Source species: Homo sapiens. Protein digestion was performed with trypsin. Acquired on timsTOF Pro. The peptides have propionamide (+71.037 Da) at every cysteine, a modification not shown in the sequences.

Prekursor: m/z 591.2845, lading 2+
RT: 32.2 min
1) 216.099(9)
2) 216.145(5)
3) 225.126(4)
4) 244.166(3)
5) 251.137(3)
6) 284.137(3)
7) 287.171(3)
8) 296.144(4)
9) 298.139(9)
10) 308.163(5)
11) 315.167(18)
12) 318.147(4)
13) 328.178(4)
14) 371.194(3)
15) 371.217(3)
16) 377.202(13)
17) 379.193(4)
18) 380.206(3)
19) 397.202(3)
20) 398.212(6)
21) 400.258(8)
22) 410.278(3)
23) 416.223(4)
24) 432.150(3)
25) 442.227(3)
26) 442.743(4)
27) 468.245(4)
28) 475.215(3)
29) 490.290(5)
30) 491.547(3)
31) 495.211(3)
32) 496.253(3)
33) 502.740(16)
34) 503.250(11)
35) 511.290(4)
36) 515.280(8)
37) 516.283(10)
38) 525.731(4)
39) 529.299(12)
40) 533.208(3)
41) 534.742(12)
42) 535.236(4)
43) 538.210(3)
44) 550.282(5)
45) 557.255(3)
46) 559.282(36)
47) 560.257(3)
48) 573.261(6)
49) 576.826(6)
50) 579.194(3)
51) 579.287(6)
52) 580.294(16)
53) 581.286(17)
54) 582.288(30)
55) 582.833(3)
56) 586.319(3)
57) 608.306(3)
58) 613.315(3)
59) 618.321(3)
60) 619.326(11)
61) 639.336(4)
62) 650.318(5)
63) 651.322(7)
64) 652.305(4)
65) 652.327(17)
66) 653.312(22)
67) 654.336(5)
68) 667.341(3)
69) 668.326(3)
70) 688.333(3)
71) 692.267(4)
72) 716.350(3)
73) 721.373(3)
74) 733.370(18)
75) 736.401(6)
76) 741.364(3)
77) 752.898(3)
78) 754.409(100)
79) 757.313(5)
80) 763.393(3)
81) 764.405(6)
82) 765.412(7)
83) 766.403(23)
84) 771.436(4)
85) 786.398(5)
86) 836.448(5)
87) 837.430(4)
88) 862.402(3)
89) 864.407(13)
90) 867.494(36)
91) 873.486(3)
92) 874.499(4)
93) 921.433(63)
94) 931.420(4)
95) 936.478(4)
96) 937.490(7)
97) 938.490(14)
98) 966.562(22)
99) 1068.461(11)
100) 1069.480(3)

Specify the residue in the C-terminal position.
Lysine, symbol K.

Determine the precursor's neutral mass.
Taking the proton mass 1.00728 off the m/z and then multiplying by 2 gives 1180.554 Da.

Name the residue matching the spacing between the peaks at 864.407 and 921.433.
Delta = 57.026; match: glycine (G) (residue mass 57.021).

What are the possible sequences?
LM[Oxidation]GMNEITEK 99%

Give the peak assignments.
318.147 b3 | 377.202 y3 | 490.290 y4 | 502.740 y9-CH4SO(2+) | 525.731 y9-H2O(2+) | 534.742 y9(2+) | 559.282 precursor-CH4SO(2+) | 619.326 y5 | 692.267 b6 | 716.350 y6-NH3 | 733.370 y6 | 864.407 y7 | 921.433 y8 | 1068.461 y9

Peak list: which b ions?
b3 and b6.

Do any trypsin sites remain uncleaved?
No missed cleavages.